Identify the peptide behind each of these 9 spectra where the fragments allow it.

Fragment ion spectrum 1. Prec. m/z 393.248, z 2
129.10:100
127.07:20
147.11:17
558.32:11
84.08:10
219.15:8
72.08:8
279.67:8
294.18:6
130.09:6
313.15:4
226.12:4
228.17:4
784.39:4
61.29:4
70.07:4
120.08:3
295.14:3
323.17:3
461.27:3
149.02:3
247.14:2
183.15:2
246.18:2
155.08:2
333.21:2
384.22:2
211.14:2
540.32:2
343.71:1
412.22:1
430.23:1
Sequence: VKPGASVK
Probability correct: 99%
Theoretical neutral mass: 784.4807 Da
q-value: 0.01
Neutral mass: 784.481 Da
Assigned peaks: 70.07 imm(P), 72.08 imm(V), 84.08 imm(K-NH3), 129.10 y1-H2O+, 130.09 y1-NH3+, 147.11 y1+, 211.14 b2-NH3+, 226.12 internal PGA, 228.17 b2+, 246.18 y2+, 279.67 y6++, 313.15 internal PGAS, 333.21 y3+, 343.71 y7++, 412.22 internal PGASV, 461.27 y5+, 540.32 b6+, 558.32 y6+

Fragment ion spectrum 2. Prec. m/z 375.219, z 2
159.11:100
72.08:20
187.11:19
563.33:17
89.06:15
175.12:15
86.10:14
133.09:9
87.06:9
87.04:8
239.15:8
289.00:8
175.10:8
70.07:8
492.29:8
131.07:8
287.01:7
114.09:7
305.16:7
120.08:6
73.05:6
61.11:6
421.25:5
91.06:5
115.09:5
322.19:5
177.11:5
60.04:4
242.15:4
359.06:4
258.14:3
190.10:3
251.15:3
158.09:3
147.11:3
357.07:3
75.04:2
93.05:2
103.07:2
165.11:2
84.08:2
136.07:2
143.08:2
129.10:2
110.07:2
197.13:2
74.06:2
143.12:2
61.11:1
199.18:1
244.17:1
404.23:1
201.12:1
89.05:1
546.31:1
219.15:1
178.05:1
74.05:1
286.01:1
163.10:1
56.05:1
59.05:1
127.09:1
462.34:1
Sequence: SVAAVFR
Probability correct: 95%
Theoretical neutral mass: 748.4232 Da
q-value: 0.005
Neutral mass: 748.423 Da
Assigned peaks: 60.04 a1+, 72.08 imm(V), 115.09 internal AA-CO, 120.08 imm(F), 143.08 internal AA, 158.09 y1-NH3+, 159.11 a2+, 175.12 y1+, 187.11 b2+, 242.15 internal VAA, 258.14 b3+, 305.16 y2-NH3+, 322.19 y2+, 404.23 y3-NH3+, 421.25 y3+, 492.29 y4+, 563.33 y5+

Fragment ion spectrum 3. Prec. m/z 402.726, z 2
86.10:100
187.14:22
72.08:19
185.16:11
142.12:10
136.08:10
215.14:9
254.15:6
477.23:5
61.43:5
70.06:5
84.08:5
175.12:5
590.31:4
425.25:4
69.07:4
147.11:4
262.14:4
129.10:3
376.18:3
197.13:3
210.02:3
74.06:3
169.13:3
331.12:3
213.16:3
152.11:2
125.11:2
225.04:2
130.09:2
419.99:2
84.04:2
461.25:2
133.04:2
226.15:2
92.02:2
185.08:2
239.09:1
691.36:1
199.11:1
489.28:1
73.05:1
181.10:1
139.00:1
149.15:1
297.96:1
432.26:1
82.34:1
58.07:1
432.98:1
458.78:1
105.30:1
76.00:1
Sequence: ITITNDK
Probability correct: 95%
Theoretical neutral mass: 803.4389 Da
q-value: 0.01
Neutral mass: 803.437 Da
Assigned peaks: 74.06 imm(T), 84.08 imm(K-NH3), 86.10 imm(L/I), 129.10 y1-H2O+, 130.09 y1-NH3+, 147.11 y1+, 187.14 a2+, 197.13 b2-H2O+, 215.14 b2+, 262.14 y2+, 331.12 internal TND, 376.18 y3+, 477.23 y4+, 590.31 y5+, 691.36 y6+

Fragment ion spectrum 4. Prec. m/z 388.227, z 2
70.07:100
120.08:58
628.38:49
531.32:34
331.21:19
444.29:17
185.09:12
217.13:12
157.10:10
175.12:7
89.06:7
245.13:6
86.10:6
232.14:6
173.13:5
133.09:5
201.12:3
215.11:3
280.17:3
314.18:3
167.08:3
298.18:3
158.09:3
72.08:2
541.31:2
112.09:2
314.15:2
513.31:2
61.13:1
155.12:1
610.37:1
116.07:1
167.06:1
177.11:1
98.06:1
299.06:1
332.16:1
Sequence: MLSLVGR
Probability correct: 90%
Theoretical neutral mass: 774.4422 Da
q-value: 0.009
Neutral mass: 774.439 Da
Assigned peaks: 72.08 imm(V), 86.10 imm(L/I), 112.09 imm(R-NH3), 158.09 y1-NH3+, 175.12 y1+, 215.11 y2-NH3+, 232.14 y2+, 245.13 b2+, 314.15 b3-H2O+, 314.18 y3-NH3+, 331.21 y3+, 332.16 b3+, 444.29 y4+, 513.31 y5-H2O+, 531.32 y5+

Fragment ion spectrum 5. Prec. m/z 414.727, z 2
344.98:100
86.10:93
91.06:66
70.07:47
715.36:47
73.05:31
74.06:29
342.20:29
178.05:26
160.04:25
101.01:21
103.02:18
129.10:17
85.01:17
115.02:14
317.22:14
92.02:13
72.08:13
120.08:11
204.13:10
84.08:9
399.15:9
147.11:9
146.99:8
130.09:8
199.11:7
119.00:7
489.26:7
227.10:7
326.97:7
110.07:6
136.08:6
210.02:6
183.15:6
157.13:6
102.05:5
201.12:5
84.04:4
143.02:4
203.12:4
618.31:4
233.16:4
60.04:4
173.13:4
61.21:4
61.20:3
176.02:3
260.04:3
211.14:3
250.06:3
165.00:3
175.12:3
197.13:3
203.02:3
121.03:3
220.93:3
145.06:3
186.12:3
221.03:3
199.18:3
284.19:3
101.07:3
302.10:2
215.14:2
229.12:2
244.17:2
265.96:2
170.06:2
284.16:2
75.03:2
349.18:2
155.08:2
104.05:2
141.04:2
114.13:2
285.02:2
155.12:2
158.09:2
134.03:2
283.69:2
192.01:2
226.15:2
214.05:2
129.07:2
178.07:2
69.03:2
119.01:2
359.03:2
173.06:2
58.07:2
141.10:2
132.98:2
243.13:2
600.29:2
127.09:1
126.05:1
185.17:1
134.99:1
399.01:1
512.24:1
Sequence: LPEGDLGK
Probability correct: 80%
Neutral mass: 827.439 Da
Assigned peaks: 70.07 imm(P), 84.04 imm(E-H2O), 84.08 imm(K-NH3), 86.10 imm(L/I), 102.05 imm(E), 129.10 y1-H2O+, 130.09 y1-NH3+, 147.11 y1+, 183.15 a2+, 186.12 y2-H2O+, 204.13 y2+, 211.14 b2+, 302.10 internal EGD, 317.22 y3+, 349.18 y7-H2O++, 399.15 internal PEGD, 489.26 y5+, 512.24 b5+, 600.29 y6-H2O+, 618.31 y6+, 715.36 y7+

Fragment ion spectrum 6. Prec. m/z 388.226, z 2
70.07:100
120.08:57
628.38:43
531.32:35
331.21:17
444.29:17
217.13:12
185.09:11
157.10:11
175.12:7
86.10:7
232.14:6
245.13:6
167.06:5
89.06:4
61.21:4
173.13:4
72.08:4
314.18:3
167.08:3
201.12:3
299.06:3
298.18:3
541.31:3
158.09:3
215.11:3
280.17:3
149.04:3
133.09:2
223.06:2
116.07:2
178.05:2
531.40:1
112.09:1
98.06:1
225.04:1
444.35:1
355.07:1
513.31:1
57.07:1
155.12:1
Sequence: MLSLVGR
Probability correct: 90%
Theoretical neutral mass: 774.4422 Da
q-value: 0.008
Neutral mass: 774.437 Da
Assigned peaks: 72.08 imm(V), 86.10 imm(L/I), 112.09 imm(R-NH3), 158.09 y1-NH3+, 175.12 y1+, 215.11 y2-NH3+, 217.13 a2+, 232.14 y2+, 245.13 b2+, 314.18 y3-NH3+, 331.21 y3+, 444.29 y4+, 513.31 y5-H2O+, 531.32 y5+

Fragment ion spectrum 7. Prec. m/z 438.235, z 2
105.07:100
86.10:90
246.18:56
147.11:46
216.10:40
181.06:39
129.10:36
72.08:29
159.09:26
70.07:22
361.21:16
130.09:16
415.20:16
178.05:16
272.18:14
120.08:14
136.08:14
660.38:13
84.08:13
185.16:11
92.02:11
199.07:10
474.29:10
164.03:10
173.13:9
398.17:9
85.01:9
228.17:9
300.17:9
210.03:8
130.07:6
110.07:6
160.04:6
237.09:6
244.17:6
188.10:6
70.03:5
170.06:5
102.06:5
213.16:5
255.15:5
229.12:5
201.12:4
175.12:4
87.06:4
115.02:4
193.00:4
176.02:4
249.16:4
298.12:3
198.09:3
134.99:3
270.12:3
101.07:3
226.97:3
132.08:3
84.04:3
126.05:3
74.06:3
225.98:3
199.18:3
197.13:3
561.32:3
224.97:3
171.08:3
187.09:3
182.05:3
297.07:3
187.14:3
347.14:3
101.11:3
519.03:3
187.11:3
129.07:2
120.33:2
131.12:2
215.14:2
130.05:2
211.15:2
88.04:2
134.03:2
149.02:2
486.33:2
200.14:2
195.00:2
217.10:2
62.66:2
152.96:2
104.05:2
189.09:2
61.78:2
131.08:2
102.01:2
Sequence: SQWLDVK
Probability correct: 75%
Neutral mass: 874.455 Da
Assigned peaks: 72.08 imm(V), 84.04 imm(Q-NH3), 84.08 imm(K-NH3), 86.10 imm(L/I), 88.04 imm(D), 101.07 imm(Q), 101.11 imm(K), 129.10 y1-H2O+, 130.09 y1-NH3+, 147.11 y1+, 159.09 imm(W), 188.10 a2+, 198.09 b2-H2O+, 199.07 b2-NH3+, 216.10 b2+, 228.17 y2-H2O+, 246.18 y2+, 361.21 y3+, 415.20 internal WLD, 474.29 y4+

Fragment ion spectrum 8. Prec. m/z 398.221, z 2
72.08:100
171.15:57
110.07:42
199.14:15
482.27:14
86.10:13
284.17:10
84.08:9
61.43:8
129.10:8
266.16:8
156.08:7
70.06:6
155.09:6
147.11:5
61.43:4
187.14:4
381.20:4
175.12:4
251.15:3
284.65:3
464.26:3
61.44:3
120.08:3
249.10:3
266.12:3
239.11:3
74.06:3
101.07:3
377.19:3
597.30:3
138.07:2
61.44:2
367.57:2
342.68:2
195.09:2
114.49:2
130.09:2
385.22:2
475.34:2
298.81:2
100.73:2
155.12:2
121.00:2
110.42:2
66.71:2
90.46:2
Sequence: VVDPTHK
Probability correct: 80%
Neutral mass: 794.427 Da
Assigned peaks: 70.06 imm(P), 72.08 imm(V), 74.06 imm(T), 84.08 imm(K-NH3), 110.07 imm(H), 129.10 y1-H2O+, 130.09 y1-NH3+, 147.11 y1+, 171.15 a2+, 199.14 b2+, 239.11 internal TH, 266.16 y2-H2O+, 284.17 y2+, 385.22 y3+, 464.26 y4-H2O+, 482.27 y4+, 597.30 y5+

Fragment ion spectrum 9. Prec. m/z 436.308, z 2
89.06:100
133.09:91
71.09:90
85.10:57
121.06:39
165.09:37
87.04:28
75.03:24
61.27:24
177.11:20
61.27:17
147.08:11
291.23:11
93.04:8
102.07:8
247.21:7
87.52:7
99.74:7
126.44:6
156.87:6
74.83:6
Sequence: unidentified
Neutral mass: 870.601 Da

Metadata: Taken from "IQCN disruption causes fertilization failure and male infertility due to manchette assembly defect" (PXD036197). The sample originates from Mus musculus. Testis lysates immunoprecipitated with calmodulin 1/2/3 antibody cross-linked to Protein A/G magnetic beads; eluents analysed by nanoLC-MS/MS on Q Exactive HF(-X), HCD; MaxQuant LFQ. Sample conditions: strain: C57BL/6J; material: testis; time: 8 weeks of age; extract: calmodulin immunoprecipitation eluate. Protease: trypsin. Instrument | Q Exactive HF. These are deconvoluted peaks, so an ion of higher charge, the precursor included, can appear at its 1+ m/z.